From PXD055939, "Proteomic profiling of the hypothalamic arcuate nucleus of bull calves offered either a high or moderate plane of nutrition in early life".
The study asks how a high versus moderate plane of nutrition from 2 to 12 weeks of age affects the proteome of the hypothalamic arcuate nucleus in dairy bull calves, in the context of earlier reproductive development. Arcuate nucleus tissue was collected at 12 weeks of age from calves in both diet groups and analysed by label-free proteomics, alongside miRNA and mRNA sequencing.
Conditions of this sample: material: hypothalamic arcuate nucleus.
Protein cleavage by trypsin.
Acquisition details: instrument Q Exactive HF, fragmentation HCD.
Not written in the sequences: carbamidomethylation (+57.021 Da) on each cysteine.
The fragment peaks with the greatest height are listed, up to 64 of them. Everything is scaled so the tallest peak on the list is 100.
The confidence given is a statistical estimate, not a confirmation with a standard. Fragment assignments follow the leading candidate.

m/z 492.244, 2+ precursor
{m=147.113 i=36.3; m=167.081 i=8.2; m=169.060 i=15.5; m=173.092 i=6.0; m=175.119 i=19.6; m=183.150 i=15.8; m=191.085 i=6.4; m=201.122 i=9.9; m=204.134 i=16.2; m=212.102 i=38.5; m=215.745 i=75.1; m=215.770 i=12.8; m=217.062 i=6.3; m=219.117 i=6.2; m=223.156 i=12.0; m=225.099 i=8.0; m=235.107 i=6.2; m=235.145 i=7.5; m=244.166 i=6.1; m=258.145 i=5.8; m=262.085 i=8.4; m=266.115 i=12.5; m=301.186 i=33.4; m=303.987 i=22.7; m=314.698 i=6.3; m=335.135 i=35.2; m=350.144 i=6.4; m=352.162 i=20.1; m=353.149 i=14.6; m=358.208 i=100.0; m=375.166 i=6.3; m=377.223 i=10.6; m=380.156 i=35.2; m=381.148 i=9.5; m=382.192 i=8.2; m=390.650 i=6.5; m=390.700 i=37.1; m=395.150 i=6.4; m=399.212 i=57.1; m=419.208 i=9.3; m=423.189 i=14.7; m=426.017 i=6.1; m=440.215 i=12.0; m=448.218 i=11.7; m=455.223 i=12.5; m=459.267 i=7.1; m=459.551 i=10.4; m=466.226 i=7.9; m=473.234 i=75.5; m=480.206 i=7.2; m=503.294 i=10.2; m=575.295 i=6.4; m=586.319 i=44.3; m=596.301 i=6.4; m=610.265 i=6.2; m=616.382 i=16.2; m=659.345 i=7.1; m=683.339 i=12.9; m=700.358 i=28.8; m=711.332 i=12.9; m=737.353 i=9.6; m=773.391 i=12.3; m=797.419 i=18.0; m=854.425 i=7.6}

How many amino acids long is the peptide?
Its length is 10 residues.

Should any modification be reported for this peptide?
No modifications to list.

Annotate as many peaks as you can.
{"147.11": "y(1) +K", "204.13": "y(2) +G", "301.19": "y(3) +P", "358.21": "y(4) +G", "473.23": "y(5) +D", "586.32": "y(6) +L", "700.36": "y(7) +N", "797.42": "y(8) +P", "399.21": "y(8)^2+", "854.43": "y(9) +G", "455.22": "y(5)-H2O", "683.34": "y(7)-NH3", "390.70": "y(8)-NH3^2+", "419.21": "y(9)-NH3^2+", "169.06": "b(2)-H2O", "266.12": "b(3)-H2O", "380.16": "b(4)-H2O", "212.10": "int(PN)", "440.22": "int(PNLD)"}

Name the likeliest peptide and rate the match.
{"EGPNLDGPGK": "very strong"}

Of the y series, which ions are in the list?
y1, y2, y3, y4, y5, y6, y7, y8 and y9.

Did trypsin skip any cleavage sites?
No site was missed.

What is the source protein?
Hepatoma-derived growth factor-related protein 2 (HDGFL2, F1MT65), residues 644 to 653; number of other genes with the same peptide: 1.

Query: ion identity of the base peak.
m/z 358.208 represents y(4), namely the last 4 residues (GPGK), charge 1+.